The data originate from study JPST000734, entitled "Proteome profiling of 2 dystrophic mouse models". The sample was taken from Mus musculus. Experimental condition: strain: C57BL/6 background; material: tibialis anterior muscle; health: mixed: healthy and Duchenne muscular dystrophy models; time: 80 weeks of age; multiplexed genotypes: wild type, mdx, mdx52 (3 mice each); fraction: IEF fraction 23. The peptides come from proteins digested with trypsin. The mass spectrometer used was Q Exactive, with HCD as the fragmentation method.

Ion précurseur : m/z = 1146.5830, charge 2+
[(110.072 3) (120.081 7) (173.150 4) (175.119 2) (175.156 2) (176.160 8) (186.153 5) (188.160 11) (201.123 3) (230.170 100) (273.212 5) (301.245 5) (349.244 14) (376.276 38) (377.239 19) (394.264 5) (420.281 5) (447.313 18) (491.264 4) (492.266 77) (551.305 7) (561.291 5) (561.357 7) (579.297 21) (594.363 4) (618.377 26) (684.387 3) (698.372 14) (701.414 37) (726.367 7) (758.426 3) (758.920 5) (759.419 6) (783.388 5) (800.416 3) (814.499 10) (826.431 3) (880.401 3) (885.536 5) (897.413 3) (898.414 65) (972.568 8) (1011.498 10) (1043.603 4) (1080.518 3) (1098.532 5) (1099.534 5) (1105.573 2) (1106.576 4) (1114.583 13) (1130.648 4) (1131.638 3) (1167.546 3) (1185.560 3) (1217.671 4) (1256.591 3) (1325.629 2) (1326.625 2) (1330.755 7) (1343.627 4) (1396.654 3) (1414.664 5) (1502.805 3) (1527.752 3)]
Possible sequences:
1. (tmt)-FDSFGDLSSASAIM(ox)GNAK(tmt) (0.99)
Modifications: a TMT 6/10/11-plex tag on the N-terminus, oxidation on M14 and a TMT 6/10/11-plex tag on K18
Elemental formula: C94[13C]8H160N22[15N]2O33S
Calculated monoisotopic mass: 2291.1509 Da
Precursor mass error: +0.2 ppm
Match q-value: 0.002
Observed mass: 2291.151 Da
Termini: one end was not made by the enzyme
Residues the ladder does not order: none
Ions assigned:
[(110.072 3) [none] (120.081 7) [imm(F)] (173.150 4) [none] (175.119 2) [none] (175.156 2) [none] (176.160 8) [none] (186.153 5) [none] (188.160 11) [none] (201.123 3) [int LS] (230.170 100) [cleaved tag] (273.212 5) [none] (301.245 5) [none] (349.244 14) [a1] (376.276 38) [y1] (377.239 19) [b1] (394.264 5) [none] (420.281 5) [none] (447.313 18) [y2] (491.264 4) [none] (492.266 77) [b2] (551.305 7) [a3] (561.291 5) [b3-H2O] (561.357 7) [y3] (579.297 21) [b3] (594.363 4) [none] (618.377 26) [y4] (684.387 3) [none] (698.372 14) [a4] (701.414 37) [y5-CH4SO] (726.367 7) [b4] (758.426 3) [none] (758.920 5) [none] (759.419 6) [none] (783.388 5) [b5] (800.416 3) [none] (814.499 10) [y6-CH4SO] (826.431 3) [none] (880.401 3) [b6-H2O] (885.536 5) [y7-CH4SO] (897.413 3) [none] (898.414 65) [b6] (972.568 8) [y8-CH4SO] (1011.498 10) [b7] (1043.603 4) [y9-CH4SO] (1080.518 3) [b8-H2O] (1098.532 5) [b8] (1099.534 5) [b8 13C] (1105.573 2) [none] (1106.576 4) [none] (1114.583 13) [precursor-CH4SO^2] (1130.648 4) [none] (1131.638 3) [none] (1167.546 3) [b9-H2O] (1185.560 3) [b9] (1217.671 4) [y11-CH4SO] (1256.591 3) [b10] (1325.629 2) [b11-H2O] (1326.625 2) [b11-H2O 13C] (1330.755 7) [y12-CH4SO] (1343.627 4) [b11] (1396.654 3) [b12-H2O] (1414.664 5) [b12] (1502.805 3) [y14-CH4SO] (1527.752 3) [b13]]